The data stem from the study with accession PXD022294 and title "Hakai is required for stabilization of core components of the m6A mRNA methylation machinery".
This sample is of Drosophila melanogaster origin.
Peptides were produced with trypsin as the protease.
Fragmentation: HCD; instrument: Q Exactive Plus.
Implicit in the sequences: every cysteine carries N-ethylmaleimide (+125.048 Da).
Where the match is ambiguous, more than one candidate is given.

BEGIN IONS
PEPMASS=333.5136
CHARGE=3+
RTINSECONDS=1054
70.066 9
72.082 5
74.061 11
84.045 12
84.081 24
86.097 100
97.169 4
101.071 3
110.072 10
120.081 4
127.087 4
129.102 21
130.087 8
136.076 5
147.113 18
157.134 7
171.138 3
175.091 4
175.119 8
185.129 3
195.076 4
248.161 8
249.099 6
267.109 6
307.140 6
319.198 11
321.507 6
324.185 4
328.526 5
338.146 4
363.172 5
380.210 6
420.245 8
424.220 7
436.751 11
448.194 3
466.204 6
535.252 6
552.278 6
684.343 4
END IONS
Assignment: EHAQLTATK - 0.99
Elemental formula: C42H71N13O15 | Matched intensity: 67% | Cleavages seen: 7 of 8 | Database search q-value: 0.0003 | Precursor neutral mass: 997.519 Da
Ions assigned:
74.061  y_1++
84.045  imm(E-H2O)
84.081  imm(K-NH3)
86.097  imm(L/I)
101.071  imm(Q)
110.072  imm(H)
129.102  y_1-H2O
130.087  y_1-NH3
147.113  y_1
248.161  y_2
249.099  b_2-H2O
267.109  b_2
319.198  y_3
338.146  b_3
420.245  y_4
448.194  b_4-H2O
466.204  b_4